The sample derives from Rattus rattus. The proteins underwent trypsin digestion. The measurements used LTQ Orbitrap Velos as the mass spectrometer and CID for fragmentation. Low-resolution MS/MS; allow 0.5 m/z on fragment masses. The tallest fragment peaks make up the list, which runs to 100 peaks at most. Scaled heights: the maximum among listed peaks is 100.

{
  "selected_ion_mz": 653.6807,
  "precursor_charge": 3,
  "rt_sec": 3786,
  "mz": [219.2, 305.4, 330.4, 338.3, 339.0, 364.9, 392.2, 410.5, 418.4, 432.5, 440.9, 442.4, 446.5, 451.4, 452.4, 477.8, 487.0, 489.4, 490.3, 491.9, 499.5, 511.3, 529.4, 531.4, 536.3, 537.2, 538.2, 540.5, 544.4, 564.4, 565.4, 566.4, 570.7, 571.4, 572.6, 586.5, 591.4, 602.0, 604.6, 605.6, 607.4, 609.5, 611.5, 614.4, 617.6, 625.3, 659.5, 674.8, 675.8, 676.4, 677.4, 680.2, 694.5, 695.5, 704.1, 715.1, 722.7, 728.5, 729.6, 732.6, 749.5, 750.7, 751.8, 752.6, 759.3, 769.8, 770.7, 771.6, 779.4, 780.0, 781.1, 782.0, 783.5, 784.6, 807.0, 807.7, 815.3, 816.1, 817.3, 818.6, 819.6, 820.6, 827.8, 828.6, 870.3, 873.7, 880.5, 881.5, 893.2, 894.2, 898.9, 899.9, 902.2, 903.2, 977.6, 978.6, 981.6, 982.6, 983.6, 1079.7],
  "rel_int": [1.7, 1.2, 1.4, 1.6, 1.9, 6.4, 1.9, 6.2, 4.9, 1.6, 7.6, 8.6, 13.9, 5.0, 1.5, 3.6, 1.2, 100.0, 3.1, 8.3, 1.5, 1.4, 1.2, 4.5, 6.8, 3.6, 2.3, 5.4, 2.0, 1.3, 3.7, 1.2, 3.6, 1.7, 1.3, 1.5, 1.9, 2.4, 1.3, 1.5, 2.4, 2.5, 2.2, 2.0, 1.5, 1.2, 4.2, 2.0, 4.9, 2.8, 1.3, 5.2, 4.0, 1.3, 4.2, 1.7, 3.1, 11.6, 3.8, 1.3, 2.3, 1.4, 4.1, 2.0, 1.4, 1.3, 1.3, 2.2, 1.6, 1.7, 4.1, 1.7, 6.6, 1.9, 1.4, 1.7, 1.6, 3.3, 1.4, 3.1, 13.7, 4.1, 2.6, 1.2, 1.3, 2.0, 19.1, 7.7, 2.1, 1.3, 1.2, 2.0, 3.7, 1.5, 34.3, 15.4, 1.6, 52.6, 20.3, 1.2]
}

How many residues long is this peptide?
The peptide has 14 residues.

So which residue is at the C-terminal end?
Arginine, symbol R.

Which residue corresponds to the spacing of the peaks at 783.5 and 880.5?
The gap equals 97.0 and corresponds to proline (P), which has a residue mass of 97.1.

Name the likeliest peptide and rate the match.
* [iTRAQ8plex]-LLQC[Carbamidomethyl]YPPPEDPAVR (0.99)

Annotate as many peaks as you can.
489.4 [y9 2+] | 982.6 [b5] | 977.6 [y9] | 983.6 [b5 13C] | 880.5 [y8] | 978.6 [y9 13C] | 819.6 [b4] | 442.4 [y4] | 491.9 [b5 2+] | 881.5 [y8 13C] | 440.9 [y8 2+] | 783.5 [y7] | 418.4 [b1] | 531.4 [b2] | 659.5 [b3] | 820.6 [b4 13C] | 771.6 [y13 2+] | 893.2 [b13 2+] | 784.6 [y7 13C]

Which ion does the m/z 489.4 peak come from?
The m/z 489.4 peak is y9 2+, meaning the last 9 residues (PPPEDPAVR), charge 2+.

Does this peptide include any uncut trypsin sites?
None present.